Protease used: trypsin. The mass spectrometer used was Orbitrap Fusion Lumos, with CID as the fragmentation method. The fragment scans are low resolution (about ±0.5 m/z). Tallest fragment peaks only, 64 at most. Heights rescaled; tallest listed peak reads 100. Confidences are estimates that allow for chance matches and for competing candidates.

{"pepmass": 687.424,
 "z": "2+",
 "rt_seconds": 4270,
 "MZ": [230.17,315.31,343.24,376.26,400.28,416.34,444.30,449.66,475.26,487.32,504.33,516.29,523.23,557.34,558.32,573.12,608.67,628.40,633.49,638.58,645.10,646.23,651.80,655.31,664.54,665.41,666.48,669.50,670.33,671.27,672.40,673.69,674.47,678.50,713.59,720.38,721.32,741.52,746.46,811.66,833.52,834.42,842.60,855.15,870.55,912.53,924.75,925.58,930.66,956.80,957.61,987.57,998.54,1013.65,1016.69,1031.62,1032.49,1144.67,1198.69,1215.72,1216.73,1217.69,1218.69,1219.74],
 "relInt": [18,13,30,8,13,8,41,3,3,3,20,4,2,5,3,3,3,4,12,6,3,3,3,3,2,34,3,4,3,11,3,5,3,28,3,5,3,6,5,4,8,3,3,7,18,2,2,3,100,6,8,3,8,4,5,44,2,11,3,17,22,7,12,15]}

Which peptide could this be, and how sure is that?
(tmt)-LTPSLEQK(tmt), 0.99

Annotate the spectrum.
y1 (376.26), y2 (504.33), y3 (633.49), y4 (746.46), y5 (833.52), y6 (930.66), y7 (1031.62), y7 2+ (516.29), b1 (343.24), b2 (444.30), b4 (628.40), b5 (741.52), b6 (870.55), b7 (998.54), y2-NH3 (487.32), y6-H2O (912.53), y7-H2O (1013.65), a1 (315.31), a2 (416.34), parent-H2O 2+ (678.50), y5 13C (834.42), y7 13C (1032.49)

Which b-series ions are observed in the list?
b1, b2, b4, b5, b6 and b7.

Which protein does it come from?
Pleckstrin homology domain-containing family G member 2 (PLEKHG2, Q9H7P9), residues 1194 to 1201.

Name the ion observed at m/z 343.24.
Ion b1 is the peak at m/z 343.24: the first residue (L), charge 1+.

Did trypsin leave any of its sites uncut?
Zero missed sites.